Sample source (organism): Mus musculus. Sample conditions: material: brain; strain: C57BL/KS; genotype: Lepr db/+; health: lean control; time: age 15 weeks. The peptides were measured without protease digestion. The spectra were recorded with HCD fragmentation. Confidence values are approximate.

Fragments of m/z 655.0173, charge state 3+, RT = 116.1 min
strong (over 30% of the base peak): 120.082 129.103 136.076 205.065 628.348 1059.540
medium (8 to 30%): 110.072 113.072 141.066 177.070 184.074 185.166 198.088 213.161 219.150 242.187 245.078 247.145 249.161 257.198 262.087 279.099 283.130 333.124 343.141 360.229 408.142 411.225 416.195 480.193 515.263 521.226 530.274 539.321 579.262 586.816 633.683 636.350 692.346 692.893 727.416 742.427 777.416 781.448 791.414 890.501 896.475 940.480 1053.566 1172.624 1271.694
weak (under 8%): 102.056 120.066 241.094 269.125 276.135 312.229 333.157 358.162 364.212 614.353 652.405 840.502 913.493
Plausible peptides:
1. M[+15.9949]GGAFVLVLYDEIKKYT: 99%
Chemical formula: C92H143N19O26S | Calculated monoisotopic mass: 1962.0172 Da | Matched intensity: 82% | Backbone bonds with an ion: 15 of 16 | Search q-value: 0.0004 | Protein's organism: Mus musculus | Neutral mass: 1962.030 Da | Residues the ladder does not order: M1-G2
Fragment matches:
  136.076 imm(Y)
  120.082 imm(F)
  205.065 b(2)
  628.348 b(7)-CH4SO
  1059.540 y(8)
  213.161 internal VL
  185.166 internal VL-CO
  727.416 b(8)-CH4SO
  692.346 b(7)
  262.087 b(3)
  515.263 b(6)-CH4SO
  539.321 y(4)
  1172.624 y(9)
  579.262 b(6)
  633.683 prec-CH4SO(3+)
  411.225 y(3)
  257.198 internal KK
  896.475 y(7)
  586.816 y(9)(2+)
  408.142 internal YDE
  247.145 internal FV
  177.070 a(2)
  521.226 internal LYDE
  333.124 b(4)
  530.274 y(8)(2+)
  283.130 y(2)
  692.893 y(11)(2+)
  791.414 b(8)
  141.066 b(2)-CH4SO
  219.150 internal FV-CO
  480.193 b(5)
  198.088 b(3)-CH4SO
  245.078 internal DE
  279.099 internal YD
  636.350 y(10)(2+)
  360.229 internal FVL
  742.427 y(12)(2+)
  242.187 internal IK
  416.195 b(5)-CH4SO
  1271.694 y(10)
  781.448 y(6)
  120.066 y(1)
  652.405 y(5)
  102.056 y(1)-H2O
  276.135 internal GAF
  358.162 internal DEI
  913.493 b(16)-H2O(2+)
  333.157 internal GGAF
  312.229 internal VLV
  840.502 b(9)-CH4SO
  269.125 b(4)-CH4SO